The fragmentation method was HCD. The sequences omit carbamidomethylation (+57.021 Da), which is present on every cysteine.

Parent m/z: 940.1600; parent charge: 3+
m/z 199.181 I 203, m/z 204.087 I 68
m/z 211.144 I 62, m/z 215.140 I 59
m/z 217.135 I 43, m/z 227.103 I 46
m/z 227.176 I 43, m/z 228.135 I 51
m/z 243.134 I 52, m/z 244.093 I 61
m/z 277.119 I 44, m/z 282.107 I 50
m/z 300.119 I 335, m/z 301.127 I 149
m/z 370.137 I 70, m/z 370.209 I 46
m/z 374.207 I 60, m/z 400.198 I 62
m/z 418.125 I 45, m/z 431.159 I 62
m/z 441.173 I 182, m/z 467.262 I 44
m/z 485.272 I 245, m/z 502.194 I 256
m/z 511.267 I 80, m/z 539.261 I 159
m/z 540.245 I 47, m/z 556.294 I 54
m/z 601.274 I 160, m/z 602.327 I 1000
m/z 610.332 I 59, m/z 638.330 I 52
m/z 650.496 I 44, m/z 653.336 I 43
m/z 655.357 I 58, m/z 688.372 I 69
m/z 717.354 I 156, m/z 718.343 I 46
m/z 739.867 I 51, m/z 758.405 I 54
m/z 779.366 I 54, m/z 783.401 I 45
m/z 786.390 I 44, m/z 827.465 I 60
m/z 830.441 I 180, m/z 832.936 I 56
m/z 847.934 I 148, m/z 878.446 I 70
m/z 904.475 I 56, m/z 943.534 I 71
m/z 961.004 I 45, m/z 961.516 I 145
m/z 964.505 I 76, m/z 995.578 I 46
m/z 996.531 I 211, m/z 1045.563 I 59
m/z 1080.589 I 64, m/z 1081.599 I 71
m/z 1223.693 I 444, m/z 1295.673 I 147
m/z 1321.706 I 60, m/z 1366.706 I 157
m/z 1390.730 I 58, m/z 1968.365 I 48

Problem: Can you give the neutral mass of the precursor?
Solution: The expression (m/z − 1.00728) × 3 evaluates to 2817.458 Da.

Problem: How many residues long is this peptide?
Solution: Number of residues: 28.

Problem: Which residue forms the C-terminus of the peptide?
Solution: R, arginine.

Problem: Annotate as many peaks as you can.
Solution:
199.18: a2
227.18: b2
282.11: int(PSD-H2O)
300.12: int(PSD)
431.16: int(PSDM)
602.33: y6
717.35: y7
783.40: y16++
830.44: y8
847.93: y17++
904.48: y18++
943.53: y9
961.00: y19++
996.53: y20++
1080.59: y10
1081.60: y22++
1295.67: y13
1366.71: y14

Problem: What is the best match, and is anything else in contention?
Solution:
1) LLPSDMAVALLEAQAGTGHIIDPATSAR | 99%

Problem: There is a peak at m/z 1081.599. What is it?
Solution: The ion y22++ accounts for m/z 1081.599: the last 22 residues (AVALLEAQAGTGHIIDPATSAR), charge 2+.

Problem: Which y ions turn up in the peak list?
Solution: y6, y7, y8, y9, y10, y13, y14, y16, y17, y18, y19, y20 and y22.